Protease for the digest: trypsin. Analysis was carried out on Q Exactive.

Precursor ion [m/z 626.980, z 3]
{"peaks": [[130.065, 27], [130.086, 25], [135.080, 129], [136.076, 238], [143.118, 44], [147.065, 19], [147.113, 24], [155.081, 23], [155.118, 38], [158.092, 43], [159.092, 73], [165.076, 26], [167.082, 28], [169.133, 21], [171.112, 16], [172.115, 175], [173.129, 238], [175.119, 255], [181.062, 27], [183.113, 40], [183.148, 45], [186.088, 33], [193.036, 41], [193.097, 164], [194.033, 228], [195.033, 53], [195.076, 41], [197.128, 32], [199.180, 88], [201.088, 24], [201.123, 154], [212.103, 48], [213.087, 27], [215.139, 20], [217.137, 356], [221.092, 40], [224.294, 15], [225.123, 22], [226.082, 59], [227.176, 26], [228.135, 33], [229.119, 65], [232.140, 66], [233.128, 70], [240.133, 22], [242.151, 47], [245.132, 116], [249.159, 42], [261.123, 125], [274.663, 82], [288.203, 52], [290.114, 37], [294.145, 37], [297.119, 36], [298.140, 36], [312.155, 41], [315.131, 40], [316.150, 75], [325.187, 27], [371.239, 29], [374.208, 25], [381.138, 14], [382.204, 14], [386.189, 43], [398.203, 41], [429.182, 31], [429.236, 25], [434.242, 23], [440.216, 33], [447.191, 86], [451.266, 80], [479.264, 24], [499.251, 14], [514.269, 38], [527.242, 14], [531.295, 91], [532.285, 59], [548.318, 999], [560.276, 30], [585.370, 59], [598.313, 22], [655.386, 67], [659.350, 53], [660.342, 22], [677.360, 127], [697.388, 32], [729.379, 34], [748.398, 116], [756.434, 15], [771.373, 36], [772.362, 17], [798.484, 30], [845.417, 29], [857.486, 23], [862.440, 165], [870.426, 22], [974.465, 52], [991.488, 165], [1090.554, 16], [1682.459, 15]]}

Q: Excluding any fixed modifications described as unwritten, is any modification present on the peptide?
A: No, there is none to report.

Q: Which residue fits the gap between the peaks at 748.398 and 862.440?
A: A residue mass of 114.043, that of asparagine (N), matches the observed gap of 114.042.

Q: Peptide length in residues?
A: 16 residues long.

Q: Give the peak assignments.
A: 548.318 y4, 217.137 a2, 175.119 y1, 136.076 imm(Y), 173.129 internal-LS-CO, 862.440 y7, 991.488 y8, 201.123 internal-LS, 677.360 y5, 261.123 internal-PY, 748.398 y6, 245.132 b2, 531.295 y4-NH3, 447.191 b4, 274.663 y4(2+), 451.266 y3, 316.150 internal-LSD, 233.128 internal-PY-CO, 229.119 internal-DI, 659.350 y5-H2O, 974.465 y8-NH3, 288.203 y2, 242.151 internal-IQ, 158.092 y1-NH3, 315.131 internal-ENA, 183.113 internal-LS-H2O, 298.140 internal-AEP, 297.119 internal-ENA-H2O, 771.373 b7-H2O, 186.088 internal-NA, 429.182 b4-H2O, 560.276 b5, 845.417 y7-NH3, 429.236 internal-LSDI, 374.208 internal-PYI, 201.088 internal-AE, 434.242 y3-NH3, 1090.554 y9

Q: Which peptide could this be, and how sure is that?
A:
1. MLSDIQTVENAEPYIR [99%]

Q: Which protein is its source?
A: Citrate synthase (citZ, A0A0B6AR16), residues 228 to 243.

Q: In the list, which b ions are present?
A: b2, b4 and b5.